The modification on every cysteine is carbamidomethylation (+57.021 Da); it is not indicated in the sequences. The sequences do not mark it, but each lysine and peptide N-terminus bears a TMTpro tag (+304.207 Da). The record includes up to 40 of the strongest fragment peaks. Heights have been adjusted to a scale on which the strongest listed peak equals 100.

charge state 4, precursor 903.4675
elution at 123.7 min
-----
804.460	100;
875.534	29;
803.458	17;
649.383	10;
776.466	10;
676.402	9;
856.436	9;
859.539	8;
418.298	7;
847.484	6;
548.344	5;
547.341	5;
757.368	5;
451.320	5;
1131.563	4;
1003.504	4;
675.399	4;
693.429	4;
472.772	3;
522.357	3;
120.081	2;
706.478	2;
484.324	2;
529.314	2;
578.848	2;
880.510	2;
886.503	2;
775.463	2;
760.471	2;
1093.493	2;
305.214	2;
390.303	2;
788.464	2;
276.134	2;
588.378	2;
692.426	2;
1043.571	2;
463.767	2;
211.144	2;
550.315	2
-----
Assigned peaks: y1 +K (451.32), y2 +H (588.38), y16 2+ (1093.49), b3 +SGT (550.32), b4 +V (649.38), b6 +PT (847.48), tag ion (305.21)
Sequence: SGTVPTPLVVGLGAACEVAQQEM[Oxidation]EYDHK
Estimated confidence: possible
Observed mass: 3609.841 Da

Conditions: This sample is of Homo sapiens origin. Cell pellets lysed in NP-40 buffer with protease and phosphatase inhibitors; 50 µg protein trypsin-digested, TMTpro labelled, fractionated, and analysed on an Orbitrap Fusion Lumos with MS2 acquisition. The enzyme used for digestion was trypsin. Instrument: Orbitrap Fusion Lumos, HCD.